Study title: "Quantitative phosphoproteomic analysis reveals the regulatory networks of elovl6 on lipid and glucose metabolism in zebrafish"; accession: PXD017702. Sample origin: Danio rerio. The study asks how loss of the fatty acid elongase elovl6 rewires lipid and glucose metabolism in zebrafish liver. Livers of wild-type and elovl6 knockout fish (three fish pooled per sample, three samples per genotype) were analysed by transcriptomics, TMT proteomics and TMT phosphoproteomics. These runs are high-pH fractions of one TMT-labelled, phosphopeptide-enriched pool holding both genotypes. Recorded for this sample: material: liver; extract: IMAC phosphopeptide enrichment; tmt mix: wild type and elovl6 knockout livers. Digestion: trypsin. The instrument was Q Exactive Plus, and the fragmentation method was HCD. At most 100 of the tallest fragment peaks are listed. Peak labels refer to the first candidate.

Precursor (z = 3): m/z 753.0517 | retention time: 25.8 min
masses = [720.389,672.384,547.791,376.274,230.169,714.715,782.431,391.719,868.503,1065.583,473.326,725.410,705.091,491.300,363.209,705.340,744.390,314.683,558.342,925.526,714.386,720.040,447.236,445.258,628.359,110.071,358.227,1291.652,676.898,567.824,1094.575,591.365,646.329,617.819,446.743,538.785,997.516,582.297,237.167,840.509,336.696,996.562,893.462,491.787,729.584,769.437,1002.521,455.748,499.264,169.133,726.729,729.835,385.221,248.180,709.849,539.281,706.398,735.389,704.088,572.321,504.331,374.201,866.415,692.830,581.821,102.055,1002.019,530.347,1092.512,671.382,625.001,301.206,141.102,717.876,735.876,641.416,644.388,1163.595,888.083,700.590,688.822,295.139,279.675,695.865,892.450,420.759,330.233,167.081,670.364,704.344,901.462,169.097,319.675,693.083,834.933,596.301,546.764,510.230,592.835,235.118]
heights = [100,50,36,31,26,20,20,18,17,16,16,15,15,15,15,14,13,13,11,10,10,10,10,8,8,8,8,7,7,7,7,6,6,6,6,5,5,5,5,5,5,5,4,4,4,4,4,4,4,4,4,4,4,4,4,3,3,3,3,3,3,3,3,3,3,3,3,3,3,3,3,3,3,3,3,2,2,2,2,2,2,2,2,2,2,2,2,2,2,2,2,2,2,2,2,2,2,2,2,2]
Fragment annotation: 376.27: y_1, 491.30: y_2, 628.36: y_3, 314.68: y_3^2, 725.41: y_4, 363.21: y_4^2, 782.43: y_5, 391.72: y_5^2, 455.75: y_6^2, 997.52: y_7, 499.26: y_7^2, 1094.58: y_8, 547.79: y_8^2, 358.23: b_1, 445.26: b_2, 558.34: b_3, 672.38: b_4, 769.44: b_5, 868.50: b_6, 925.53: b_7, 996.56: b_8, 893.46: y_6-NH3, 446.74: y_6-H2O^2, 447.24: y_6-NH3^2, 538.79: y_8-H2O^2, 539.28: y_8-NH3^2, 1163.60: y_9-H3PO4, 582.30: y_9-H3PO4^2, 617.82: y_10-H3PO4^2, 1291.65: y_11-H3PO4, 646.33: y_11-H3PO4^2, 695.87: y_12-H3PO4^2, 744.39: y_13-H3PO4^2, 901.46: y_16-H3PO4^2, 1065.58: b_9-H3PO4, 834.93: b_15-H3PO4^2, 892.45: b_16-H3PO4^2, 330.23: a_1, 530.35: a_3, 644.39: a_4, 840.51: a_6, 720.39: precursor-H3PO4^3, 235.12: int(PH), 110.07: imm H, 230.17: tag ion
Best candidate: (tmt)-QSLNPVGAS(ph)PSQGPHDK(tmt)
ID confidence: near certain
Also possible: -
Bond coverage: 16 of 16
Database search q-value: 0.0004
Source protein: Zinc finger, C3HC-type containing 1 (zc3hc1, Q08BA2)
Position in protein: 458-474
Protein's organism: Danio rerio
Order not shown by the fragments: none